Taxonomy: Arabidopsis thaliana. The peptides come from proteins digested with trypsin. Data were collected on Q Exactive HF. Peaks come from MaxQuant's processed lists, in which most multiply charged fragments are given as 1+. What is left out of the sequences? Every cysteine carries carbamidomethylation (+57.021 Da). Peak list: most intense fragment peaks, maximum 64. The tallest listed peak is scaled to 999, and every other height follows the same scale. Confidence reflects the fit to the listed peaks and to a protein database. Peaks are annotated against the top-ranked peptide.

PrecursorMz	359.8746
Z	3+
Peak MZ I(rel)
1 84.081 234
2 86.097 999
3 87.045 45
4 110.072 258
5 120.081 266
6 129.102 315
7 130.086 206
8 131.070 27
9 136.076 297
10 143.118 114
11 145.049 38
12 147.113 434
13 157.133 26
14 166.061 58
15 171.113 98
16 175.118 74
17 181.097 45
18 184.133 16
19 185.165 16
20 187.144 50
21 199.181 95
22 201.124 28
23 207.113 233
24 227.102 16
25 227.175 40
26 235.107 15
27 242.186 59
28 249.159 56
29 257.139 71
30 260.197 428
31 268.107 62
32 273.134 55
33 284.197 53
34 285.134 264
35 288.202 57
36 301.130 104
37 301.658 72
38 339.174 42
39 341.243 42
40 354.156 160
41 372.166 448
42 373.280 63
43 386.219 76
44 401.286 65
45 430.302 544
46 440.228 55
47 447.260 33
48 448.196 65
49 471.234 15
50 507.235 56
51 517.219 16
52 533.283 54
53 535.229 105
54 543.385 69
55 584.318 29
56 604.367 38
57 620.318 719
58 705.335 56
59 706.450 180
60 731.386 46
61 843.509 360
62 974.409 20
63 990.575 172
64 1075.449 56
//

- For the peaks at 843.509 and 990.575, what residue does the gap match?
  The interval measures 147.066 and matches phenylalanine (F), residue mass 147.068.

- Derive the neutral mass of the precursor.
  The value is 1076.602 Da, the product of (m/z − 1.00728) and 3.

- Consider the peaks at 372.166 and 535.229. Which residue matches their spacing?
  They sit 163.063 apart, and that matches tyrosine (Y) (residue mass 163.063).

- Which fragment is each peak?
  86.10,Imm-L/I
430.30,y4
372.17,b3
147.11,y1
260.20,y2
843.51,y7
129.10,y1-18
136.08,Imm-Y
120.08,Imm-F
285.13,internal FH
110.07,Imm-H
84.08,Imm-K-17
207.11,a2
130.09,y1-17
706.45,y6
990.58,y8
354.16,b3-18
143.12,internal IG-28
535.23,b4
301.13,internal HY
171.11,internal IG
199.18,internal LL-28
257.14,internal FH-28
543.39,y5
448.20,internal FHY
373.28,y3
242.19,y2-18
705.34,b6
507.24,a4
273.13,internal HY-28
284.20,internal IGL
187.14,y3^2
227.18,internal LL
447.26,internal YIGL
517.22,b4-18
235.11,b2
471.23,internal HYIG

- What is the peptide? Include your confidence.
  {"SFHYIGLLK": "confident"}

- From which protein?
  Eukaryotic translation initiation factor 3 subunit J (AN1_LOCUS23888, A0A654G5P2), residues 145 to 153 (other genes whose proteins hold it: 1).

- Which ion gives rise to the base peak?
  That peak, m/z 86.097, is Imm-L/I: the immonium ion of leucine or isoleucine.